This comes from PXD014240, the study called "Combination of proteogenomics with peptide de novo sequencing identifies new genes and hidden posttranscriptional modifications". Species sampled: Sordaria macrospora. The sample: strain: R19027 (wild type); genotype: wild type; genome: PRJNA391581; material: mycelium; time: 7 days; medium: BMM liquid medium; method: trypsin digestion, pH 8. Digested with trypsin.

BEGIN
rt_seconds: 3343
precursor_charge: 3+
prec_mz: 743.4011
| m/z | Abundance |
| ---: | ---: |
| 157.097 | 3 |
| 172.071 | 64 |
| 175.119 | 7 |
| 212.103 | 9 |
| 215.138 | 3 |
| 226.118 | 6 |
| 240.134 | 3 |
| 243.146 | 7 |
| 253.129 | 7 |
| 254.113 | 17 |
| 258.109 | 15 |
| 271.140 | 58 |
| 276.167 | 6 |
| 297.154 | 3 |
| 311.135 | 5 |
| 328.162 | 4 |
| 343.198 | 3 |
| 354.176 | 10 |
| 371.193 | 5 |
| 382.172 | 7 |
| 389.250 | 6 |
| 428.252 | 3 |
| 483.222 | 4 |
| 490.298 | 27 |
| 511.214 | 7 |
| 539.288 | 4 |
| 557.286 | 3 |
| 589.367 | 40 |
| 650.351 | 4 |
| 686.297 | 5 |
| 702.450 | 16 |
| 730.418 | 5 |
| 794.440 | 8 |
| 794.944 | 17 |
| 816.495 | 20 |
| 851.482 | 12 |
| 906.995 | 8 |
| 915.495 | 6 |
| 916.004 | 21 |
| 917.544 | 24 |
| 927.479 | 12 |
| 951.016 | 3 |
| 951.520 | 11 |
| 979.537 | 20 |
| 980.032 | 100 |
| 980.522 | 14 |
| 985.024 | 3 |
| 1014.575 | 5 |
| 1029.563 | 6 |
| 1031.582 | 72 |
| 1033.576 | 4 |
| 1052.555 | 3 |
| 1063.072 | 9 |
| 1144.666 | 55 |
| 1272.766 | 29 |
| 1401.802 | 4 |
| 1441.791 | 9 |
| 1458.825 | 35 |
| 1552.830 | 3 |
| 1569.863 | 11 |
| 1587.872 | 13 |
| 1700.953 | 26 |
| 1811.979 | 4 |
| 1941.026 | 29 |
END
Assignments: y1 +R 175.12, y2 +T 276.17, y3 +L 389.25, y4 +T 490.30, y5 +V 589.37, y6 +I 702.45, y7 +N 816.50, y8 +T 917.54, y9 +N 1031.58, y10 +I 1144.67, y11 +K 1272.77, y12 +E 1401.80, y13 +G 1458.83, y14 +E 1587.87, y14^2 794.44, y15 +I 1700.95, y16^2 +E 915.50, y17^2 +A 951.02, y18^2 +G 979.54, b2 +NG 172.07, b3 +V 271.14, b4 +G 328.16, y13-17 1441.79, y14-18 1569.86, y16-18 1811.98, y16-17^2 907.00, y18-17 1941.03, b3-18 253.13, b3-17 254.11, b4-17 311.14, b5-17 382.17, b6-17 511.21, a3 243.15, internal GV 157.10, internal TL 215.14, internal GAE 258.11, internal GAEI 371.19, internal GEKI 428.25
Best hit: NGVGAEIEGEKINTNIVTLTR
Confidence: very strong
Calculated monoisotopic mass: 2227.1808 Da; Error: +0.3 ppm; Matched intensity: 71%; Bond coverage: 19 of 20; Protein match: Fructose-1,6-bisphosphatase (SMACR_03433, A0A8S8ZIH3); Residues: 7-27